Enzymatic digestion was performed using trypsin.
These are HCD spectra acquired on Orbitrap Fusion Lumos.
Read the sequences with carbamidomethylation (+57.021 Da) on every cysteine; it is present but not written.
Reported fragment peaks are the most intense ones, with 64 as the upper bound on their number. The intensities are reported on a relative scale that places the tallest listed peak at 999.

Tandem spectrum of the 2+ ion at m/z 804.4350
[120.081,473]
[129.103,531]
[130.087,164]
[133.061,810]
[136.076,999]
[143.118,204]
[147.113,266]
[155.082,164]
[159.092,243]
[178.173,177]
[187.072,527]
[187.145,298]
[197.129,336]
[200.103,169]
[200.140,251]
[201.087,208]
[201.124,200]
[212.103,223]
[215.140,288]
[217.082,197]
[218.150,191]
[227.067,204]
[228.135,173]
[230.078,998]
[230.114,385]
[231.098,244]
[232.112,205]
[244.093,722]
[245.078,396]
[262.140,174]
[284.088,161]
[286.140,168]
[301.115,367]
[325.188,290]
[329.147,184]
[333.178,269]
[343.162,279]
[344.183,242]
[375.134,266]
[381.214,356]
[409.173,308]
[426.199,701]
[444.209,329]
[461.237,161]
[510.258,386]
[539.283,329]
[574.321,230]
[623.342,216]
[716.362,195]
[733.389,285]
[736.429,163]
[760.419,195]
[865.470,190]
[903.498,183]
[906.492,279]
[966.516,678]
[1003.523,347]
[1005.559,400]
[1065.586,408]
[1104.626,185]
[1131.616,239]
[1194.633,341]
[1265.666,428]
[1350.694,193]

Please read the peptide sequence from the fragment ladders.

The precursor ion (m/z 804.4350, charge 2+) has a neutral mass of 1606.855 Da.

y series, read from the C-terminus, starting from water plus a proton (19.018):
y1 147.113: +128.095 = K
y2 218.150: +71.037 = A
y3 381.214: +163.064 = Y
y4 510.258: +129.044 = E
y5 623.342: +113.084 = L/I
y6 736.429: +113.087 = L/I
y7 865.470: +129.041 = E
y8 966.516: +101.046 = T
y9 1065.586: +99.070 = V
y10 1194.633: +129.047 = E
y11 1265.666: +71.033 = A
Difference between MH+ and the last y ion: 342.20 = a gap that may be R + W (this step gives no order)

Result: [gap 342.20]AEVTELLEYAK, incomplete where a mass is shown. Each L may be isoleucine.

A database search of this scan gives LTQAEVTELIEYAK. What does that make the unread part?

- LTQ: calculated 342.190, observed 342.20
Whole peptide: calculated 1606.845 Da, measured 1606.855.

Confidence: very strong
What each peak is: 147.113 y1+; 218.150 y2+; 381.214 y3+; 510.258 y4+; 623.342 y5+; 736.429 y6+; 865.470 y7+; 966.516 y8+; 1065.586 y9+; 1194.633 y10+; 1265.666 y11+; 215.140 b2+; 129.103 y1-H2O+; 130.087 y1-NH3+; 200.140 y2-H2O+; 201.124 y2-NH3+; 197.129 b2-H2O+; 325.188 b3-H2O+; 187.145 a2+; 329.147 internal QAE; 344.183 internal TEL; 136.076 Y immonium